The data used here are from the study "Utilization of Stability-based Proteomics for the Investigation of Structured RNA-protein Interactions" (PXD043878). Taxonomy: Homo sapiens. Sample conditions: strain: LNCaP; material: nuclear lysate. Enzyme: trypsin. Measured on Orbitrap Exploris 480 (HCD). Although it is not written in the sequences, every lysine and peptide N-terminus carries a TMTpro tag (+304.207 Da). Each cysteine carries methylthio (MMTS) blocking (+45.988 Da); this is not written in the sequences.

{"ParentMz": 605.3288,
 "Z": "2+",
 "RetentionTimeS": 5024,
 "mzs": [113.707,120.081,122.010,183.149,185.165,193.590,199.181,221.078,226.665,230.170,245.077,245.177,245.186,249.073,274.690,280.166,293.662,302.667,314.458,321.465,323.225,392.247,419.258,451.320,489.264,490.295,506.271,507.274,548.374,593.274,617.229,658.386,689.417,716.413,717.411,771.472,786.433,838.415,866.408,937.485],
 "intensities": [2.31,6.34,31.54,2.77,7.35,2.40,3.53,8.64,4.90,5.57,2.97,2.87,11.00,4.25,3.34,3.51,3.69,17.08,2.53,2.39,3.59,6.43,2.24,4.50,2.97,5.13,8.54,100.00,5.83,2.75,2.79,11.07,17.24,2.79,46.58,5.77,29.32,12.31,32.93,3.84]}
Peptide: SDPLCVLL (prob. 98%)
Precursor error: -3.2 ppm; Bonds covered: 5 of 7; Protein match: Copine-1 (CPNE1, Q99829); Position in protein: 26-33; Measured neutral mass: 1208.643 Da
Peak assignments: 221.078: int(CV-28); 245.186: y2; 249.073: int(CV); 392.247: b1; 489.264: b2-18; 507.274: b2; 689.417: a4; 717.411: b4; 838.415: a5; 866.408: b5